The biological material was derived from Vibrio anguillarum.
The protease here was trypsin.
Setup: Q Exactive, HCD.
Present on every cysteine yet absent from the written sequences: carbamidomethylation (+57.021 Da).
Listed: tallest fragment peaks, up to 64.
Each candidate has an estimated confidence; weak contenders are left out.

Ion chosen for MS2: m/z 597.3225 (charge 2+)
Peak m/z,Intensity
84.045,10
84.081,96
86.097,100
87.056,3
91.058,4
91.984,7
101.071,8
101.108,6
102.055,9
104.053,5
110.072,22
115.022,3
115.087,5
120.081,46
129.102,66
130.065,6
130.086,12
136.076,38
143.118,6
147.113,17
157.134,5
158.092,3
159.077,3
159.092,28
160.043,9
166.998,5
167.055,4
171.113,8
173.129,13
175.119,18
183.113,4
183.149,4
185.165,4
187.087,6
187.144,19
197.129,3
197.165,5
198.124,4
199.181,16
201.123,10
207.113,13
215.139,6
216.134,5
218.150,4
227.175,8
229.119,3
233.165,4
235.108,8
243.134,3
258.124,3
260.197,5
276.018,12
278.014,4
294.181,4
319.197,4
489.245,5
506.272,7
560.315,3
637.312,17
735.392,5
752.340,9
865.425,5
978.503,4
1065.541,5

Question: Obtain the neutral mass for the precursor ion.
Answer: It comes to 1192.630 Da, via (m/z − 1.00728) × 2.

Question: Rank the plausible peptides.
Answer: KSLLDMPFSR
Posterior probability: 0.99
Runners-up: none

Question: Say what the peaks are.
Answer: 175.119: y1, 506.272: y4, 637.312: y5, 752.340: y6, 865.425: y7, 978.503: y8, 1065.541: y9, 216.134: b2, 158.092: y1-NH3, 489.245: y4-NH3, 198.124: b2-H2O, 101.108: a1, 84.081: K-NH3 immonium, 86.097: L/I immonium, 104.053: M immonium, 120.081: F immonium

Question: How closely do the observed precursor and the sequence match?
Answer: The deviation from the calculated m/z of 597.3210 is +2.5 ppm.

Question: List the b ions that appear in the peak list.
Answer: b2.

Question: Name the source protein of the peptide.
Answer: YibL family ribosome-associated protein (DYL72_16445, A0A191W9B7), residues 63 to 72.

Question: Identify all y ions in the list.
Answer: y1, y4, y5, y6, y7, y8 and y9.